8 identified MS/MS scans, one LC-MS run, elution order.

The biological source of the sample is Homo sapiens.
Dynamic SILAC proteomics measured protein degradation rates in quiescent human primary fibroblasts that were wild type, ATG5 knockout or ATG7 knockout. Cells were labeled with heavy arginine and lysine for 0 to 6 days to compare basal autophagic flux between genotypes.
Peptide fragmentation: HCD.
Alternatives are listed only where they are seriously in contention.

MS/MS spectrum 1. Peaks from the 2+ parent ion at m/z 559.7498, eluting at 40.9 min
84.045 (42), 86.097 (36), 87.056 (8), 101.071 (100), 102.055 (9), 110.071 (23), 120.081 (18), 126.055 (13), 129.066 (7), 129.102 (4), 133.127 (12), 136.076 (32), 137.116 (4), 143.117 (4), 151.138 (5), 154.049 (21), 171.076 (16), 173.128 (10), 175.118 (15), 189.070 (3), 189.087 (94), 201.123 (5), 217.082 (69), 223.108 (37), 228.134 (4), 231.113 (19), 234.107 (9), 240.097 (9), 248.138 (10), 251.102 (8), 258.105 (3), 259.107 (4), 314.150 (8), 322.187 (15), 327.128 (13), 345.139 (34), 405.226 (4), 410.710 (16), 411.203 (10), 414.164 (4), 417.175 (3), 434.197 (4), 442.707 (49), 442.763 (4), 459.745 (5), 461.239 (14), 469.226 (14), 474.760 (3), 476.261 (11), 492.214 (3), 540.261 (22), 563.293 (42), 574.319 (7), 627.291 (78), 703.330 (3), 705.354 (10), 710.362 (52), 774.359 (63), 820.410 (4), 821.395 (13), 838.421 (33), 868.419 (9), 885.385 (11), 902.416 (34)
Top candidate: SEQFSAM(ox)FR 0.99
Fragment matches: 175.118 y1; 322.187 y2; 469.226 y3; 540.261 y4; 627.291 y5; 314.150 y5^2; 774.359 y6; 902.416 y7; 217.082 b2; 345.139 b3; 405.226 y3-CH4SO; 476.261 y4-CH4SO; 563.293 y5-CH4SO; 710.362 y6-CH4SO; 838.421 y7-CH4SO; 885.385 y7-NH3; 442.707 y7-H2O^2; 327.128 b3-H2O; 189.087 a2; 84.045 Imm-E-H2O; 101.071 Imm-Q; 102.055 Imm-E; 120.081 Imm-F

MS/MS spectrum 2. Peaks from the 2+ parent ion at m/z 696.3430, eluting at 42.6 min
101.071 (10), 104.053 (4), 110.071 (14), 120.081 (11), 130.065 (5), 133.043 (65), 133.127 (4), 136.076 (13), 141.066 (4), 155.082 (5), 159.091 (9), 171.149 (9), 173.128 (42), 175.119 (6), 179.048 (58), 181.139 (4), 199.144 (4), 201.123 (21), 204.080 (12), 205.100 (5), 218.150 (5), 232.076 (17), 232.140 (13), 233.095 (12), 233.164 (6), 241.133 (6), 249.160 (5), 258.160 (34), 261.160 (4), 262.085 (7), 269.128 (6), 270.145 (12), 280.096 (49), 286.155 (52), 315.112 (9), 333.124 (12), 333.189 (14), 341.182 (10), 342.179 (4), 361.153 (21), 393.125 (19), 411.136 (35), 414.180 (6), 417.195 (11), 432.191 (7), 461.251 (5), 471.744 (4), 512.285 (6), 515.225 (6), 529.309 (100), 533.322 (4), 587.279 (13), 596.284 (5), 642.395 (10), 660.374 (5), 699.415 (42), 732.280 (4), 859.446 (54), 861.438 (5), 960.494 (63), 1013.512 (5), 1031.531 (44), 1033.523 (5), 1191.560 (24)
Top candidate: SLC(cam)ATC(cam)GLPVTGR 0.99
Fragment matches: 175.119 y1; 232.140 y2; 333.189 y3; 529.309 y5; 642.395 y6; 699.415 y7; 859.446 y8; 960.494 y9; 1031.531 y10; 1191.560 y11; 596.284 y11^2; 201.123 b2; 361.153 b3; 432.191 b4; 512.285 y5-NH3; 471.744 y9-H2O^2; 1013.512 y10-H2O; 587.279 y11-H2O^2; 414.180 b4-H2O; 515.225 b5-H2O; 732.280 b7-H2O; 173.128 a2; 204.080 internal-C(cam)A-CO; 232.076 internal-C(cam)A; 262.085 internal-TC(cam); 315.112 internal-C(cam)AT-H2O; 333.124 internal-C(cam)AT; 133.043 Imm-C(cam)

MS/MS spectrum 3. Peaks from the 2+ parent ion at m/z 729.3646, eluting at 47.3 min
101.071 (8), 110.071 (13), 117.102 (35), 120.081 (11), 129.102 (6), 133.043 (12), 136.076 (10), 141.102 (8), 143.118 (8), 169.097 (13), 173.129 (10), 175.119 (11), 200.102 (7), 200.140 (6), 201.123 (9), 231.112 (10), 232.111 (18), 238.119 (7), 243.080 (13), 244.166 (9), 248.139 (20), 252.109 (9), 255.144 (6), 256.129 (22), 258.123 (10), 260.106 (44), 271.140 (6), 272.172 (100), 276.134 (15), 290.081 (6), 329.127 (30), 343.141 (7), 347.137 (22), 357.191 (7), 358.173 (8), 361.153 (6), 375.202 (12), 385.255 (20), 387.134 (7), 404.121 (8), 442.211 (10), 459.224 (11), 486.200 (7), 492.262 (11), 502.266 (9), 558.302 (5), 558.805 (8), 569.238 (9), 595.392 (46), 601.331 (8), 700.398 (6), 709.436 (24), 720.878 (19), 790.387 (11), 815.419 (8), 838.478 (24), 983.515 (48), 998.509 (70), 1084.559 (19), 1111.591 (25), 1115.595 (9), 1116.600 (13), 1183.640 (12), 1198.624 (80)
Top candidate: VC(cam)SIC(cam)ENPIIPR 0.99
Fragment matches: 175.119 y1; 272.172 y2; 385.255 y3; 595.392 y5; 709.436 y6; 838.478 y7; 998.509 y8; 1111.591 y9; 1198.624 y10; 260.106 b2; 347.137 b3; 255.144 y2-NH3; 329.127 b3-H2O; 442.211 b4-H2O; 232.111 a2; 173.129 internal-SI-CO; 201.123 internal-SI; 290.081 internal-C(cam)E; 343.141 internal-C(cam)SI-H2O; 361.153 internal-C(cam)SI; 404.121 internal-C(cam)EN; 133.043 Imm-C(cam)

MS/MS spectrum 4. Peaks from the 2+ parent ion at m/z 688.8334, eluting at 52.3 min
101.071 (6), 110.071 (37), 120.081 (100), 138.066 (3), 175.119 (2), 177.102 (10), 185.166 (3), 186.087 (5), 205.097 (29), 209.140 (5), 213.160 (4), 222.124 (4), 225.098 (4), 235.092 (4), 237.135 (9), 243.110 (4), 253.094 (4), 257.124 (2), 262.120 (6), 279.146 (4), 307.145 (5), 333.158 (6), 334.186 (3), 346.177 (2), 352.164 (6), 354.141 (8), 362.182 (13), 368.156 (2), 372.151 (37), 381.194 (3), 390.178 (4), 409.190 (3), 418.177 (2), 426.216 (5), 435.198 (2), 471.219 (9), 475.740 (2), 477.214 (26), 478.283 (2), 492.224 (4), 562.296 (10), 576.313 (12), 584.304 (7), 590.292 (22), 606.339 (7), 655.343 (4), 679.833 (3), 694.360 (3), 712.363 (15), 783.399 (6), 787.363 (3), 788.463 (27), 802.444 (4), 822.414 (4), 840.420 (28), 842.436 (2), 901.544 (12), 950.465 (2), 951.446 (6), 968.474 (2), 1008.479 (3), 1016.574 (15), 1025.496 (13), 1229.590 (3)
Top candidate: FGFGQGAGALVHSE 0.99
Fragment matches: 235.092 y2; 372.151 y3; 471.219 y4; 584.304 y5; 655.343 y6; 712.363 y7; 783.399 y8; 840.420 y9; 968.474 y10; 1025.496 y11; 205.097 b2; 352.164 b3; 409.190 b4; 354.141 y3-H2O; 822.414 y9-H2O; 950.465 y10-H2O; 951.446 y10-NH3; 475.740 y10-H2O^2; 1008.479 y11-NH3; 177.102 a2; 381.194 a4; 679.833 p-H2O^2; 185.166 internal-LV-CO; 186.087 internal-GQ; 209.140 internal-VH-CO; 213.160 internal-LV; 225.098 internal-HS; 237.135 internal-VH; 243.110 internal-GQG; 257.124 internal-QGA; 262.120 internal-GFG; 333.158 internal-FGQ; 390.178 internal-GFGQ; 101.071 Imm-Q; 110.071 Imm-H; 120.081 Imm-F

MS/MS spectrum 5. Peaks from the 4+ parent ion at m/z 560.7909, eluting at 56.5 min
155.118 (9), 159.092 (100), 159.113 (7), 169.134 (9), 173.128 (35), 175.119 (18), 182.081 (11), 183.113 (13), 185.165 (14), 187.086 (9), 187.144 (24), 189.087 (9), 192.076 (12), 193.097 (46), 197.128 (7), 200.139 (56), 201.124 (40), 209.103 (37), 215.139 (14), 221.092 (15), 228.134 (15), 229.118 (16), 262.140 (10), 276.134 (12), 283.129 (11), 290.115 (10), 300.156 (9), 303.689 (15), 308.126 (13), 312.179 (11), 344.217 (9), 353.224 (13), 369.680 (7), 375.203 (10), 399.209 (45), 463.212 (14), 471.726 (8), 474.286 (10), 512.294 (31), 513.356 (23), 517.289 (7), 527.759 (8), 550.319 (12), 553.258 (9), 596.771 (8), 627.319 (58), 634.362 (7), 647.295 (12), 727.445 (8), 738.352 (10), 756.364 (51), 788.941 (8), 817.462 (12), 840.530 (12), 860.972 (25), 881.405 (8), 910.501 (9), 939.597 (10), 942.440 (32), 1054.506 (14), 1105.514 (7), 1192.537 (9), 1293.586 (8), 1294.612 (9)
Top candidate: AHTKPVVTLTSYWEDISHR 0.99
Fragment matches: 175.119 y1; 312.179 y2; 399.209 y3; 512.294 y4; 627.319 y5; 756.364 y6; 942.440 y7; 471.726 y7^2; 1105.514 y8; 553.258 y8^2; 1192.537 y9; 596.771 y9^2; 1293.586 y10; 647.295 y10^2; 209.103 b2; 634.362 b6; 474.286 b9^2; 738.352 y6-H2O; 369.680 y6-H2O^2; 463.212 y7-NH3^2; 517.289 b5-H2O; 817.462 b8-NH3; 169.134 internal-PV-CO; 173.128 internal-VT-CO; 183.113 internal-VT-H2O; 187.144 internal-TL-CO; 189.087 internal-TS; 197.128 internal-PV; 201.124 internal-VT; 215.139 internal-TL; 229.118 internal-DI; 159.092 Imm-W

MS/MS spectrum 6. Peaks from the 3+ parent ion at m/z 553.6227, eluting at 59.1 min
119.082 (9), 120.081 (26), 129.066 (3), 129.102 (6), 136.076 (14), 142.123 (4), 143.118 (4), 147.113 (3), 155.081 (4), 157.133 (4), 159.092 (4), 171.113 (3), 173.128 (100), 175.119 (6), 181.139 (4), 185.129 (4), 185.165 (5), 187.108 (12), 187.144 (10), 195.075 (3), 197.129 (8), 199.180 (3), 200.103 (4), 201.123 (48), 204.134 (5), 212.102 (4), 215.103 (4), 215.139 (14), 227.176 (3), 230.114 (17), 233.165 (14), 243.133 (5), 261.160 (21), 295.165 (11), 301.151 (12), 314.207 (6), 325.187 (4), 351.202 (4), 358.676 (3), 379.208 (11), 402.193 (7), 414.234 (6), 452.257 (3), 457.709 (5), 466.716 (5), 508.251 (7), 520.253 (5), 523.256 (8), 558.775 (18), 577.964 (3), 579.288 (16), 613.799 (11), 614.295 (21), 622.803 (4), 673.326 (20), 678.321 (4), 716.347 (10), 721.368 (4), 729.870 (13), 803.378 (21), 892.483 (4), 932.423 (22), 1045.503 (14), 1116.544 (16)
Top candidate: SLLTQALESHAEGFR 0.99
Fragment matches: 175.119 y1; 379.208 y3; 508.251 y4; 579.288 y5; 716.347 y6; 358.676 y6^2; 803.378 y7; 402.193 y7^2; 932.423 y8; 466.716 y8^2; 1045.503 y9; 523.256 y9^2; 1116.544 y10; 558.775 y10^2; 622.803 y11^2; 673.326 y12^2; 729.870 y13^2; 201.123 b2; 314.207 b3; 457.709 y8-H2O^2; 613.799 y11-H2O^2; 614.295 y11-NH3^2; 173.128 a2; 157.133 internal-AL-CO; 185.129 internal-AL; 187.144 internal-LT-CO; 197.129 internal-LT-H2O; 199.180 internal-LL-CO; 200.103 internal-QA; 212.102 internal-TQ-H2O; 215.139 internal-LT; 227.176 internal-LL; 230.114 internal-TQ; 243.133 internal-LE; 301.151 internal-TQA; 414.234 internal-LTQA; 120.081 Imm-F

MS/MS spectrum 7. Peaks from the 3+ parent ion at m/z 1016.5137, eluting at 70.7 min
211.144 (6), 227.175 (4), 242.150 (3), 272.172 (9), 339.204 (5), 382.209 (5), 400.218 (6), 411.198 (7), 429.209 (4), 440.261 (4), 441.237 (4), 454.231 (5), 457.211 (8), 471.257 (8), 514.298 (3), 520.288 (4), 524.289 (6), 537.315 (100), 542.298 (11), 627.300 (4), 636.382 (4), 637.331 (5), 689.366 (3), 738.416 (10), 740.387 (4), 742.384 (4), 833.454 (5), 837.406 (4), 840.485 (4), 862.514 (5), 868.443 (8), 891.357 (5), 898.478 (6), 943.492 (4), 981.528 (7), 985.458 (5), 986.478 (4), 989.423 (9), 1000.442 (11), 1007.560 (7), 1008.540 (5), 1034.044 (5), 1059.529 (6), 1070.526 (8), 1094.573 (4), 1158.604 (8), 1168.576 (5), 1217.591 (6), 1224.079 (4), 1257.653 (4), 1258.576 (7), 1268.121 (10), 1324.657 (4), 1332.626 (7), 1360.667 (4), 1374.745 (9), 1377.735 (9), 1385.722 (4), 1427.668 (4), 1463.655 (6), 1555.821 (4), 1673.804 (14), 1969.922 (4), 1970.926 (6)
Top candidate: AAGLSAAPVPTAPAAGAPLMDFGN(deam)DFVPPAPR 0.90
Fragment matches: 272.172 y2; 440.261 y4; 537.315 y5; 636.382 y6; 898.478 y8; 1070.526 y10; 1217.591 y11; 1332.626 y12; 1463.655 y13; 1673.804 y15; 837.406 y15^2; 1324.657 y27^2; 400.218 b5; 471.257 b6; 542.298 b7; 738.416 b9; 1007.560 b12; 1374.745 b17; 520.288 y5-NH3; 441.237 y8-NH3^2; 382.209 b5-H2O; 524.289 b7-H2O; 514.298 a7; 211.144 internal-PL; 242.150 internal-AGL; 339.204 internal-AAPV; 457.211 internal-PLMD

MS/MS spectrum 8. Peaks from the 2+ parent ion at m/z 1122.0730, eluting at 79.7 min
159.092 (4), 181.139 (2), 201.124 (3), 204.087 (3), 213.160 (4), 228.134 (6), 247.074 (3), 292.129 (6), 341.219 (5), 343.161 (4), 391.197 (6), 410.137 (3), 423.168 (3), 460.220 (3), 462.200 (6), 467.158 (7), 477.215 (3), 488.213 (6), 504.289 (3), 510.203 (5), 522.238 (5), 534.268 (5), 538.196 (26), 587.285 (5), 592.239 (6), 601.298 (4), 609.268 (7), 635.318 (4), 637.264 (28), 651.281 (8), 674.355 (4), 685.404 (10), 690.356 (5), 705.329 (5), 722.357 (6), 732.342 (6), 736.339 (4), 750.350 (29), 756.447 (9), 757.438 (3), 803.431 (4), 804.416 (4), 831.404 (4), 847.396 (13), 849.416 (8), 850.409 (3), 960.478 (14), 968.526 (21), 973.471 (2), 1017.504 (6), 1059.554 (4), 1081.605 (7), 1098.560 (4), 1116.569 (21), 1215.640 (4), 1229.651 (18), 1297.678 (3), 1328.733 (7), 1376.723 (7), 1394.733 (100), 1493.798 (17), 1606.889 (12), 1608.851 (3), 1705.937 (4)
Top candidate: DMYGAVLVPSELPDAHLGVLF 0.99
Fragment matches: 685.404 y6; 756.447 y7; 968.526 y9; 1081.605 y10; 1297.678 y12; 1394.733 y13; 1493.798 y14; 1606.889 y15; 1705.937 y16; 247.074 b2; 410.137 b3; 467.158 b4; 538.196 b5; 637.264 b6; 750.350 b7; 849.416 b8; 1376.723 y13-H2O; 732.342 b7-H2O; 831.404 b8-H2O; 510.203 a5; 609.268 a6; 722.357 a7; 213.160 internal-VL; 228.134 internal-GAV; 292.129 internal-YGA; 341.219 internal-GAVL; 391.197 internal-YGAV; 423.168 internal-MYGA; 534.268 internal-PDAHL